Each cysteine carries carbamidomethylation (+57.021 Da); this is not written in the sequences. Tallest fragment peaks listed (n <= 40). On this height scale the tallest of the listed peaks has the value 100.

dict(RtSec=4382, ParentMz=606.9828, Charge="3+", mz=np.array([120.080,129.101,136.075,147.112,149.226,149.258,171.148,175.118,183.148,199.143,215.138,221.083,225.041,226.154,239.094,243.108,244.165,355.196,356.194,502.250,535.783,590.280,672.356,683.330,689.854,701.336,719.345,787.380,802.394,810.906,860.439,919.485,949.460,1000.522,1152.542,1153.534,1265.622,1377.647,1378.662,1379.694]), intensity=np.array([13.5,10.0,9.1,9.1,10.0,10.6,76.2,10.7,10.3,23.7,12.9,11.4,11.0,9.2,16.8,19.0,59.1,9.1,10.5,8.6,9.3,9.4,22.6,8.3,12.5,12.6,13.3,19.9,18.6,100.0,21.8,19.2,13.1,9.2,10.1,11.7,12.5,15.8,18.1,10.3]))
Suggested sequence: VVNQLLTELDGLEEPK + a sodium ion in place of a proton (+21.982 Da) (site open)
ID confidence: 90%
Measured neutral mass: 1817.927 Da
Assignments: y1-H2O (129.101), y1 (147.112), a2 (171.148), b2 (199.143), int. LT (215.138), y2-H2O (226.154), int. NQ (243.108), y2 (244.165), y3-H2O (355.196), int. NQL (356.194), y4 (502.250), y6 (672.356), y12^2 (689.854), y7 (787.380), y14-NH3^2 (802.394), y14^2 (810.906), y15^2 (860.439), b8 (919.485), y10 (1152.542), y11 (1265.622)

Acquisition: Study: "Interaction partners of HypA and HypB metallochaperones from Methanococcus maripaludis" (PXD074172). This one is from Methanococcus maripaludis. Recorded for this sample: material: Strep-Tactin affinity-purified protein complexes. enzyme=trypsin. The data come from Orbitrap Fusion Lumos.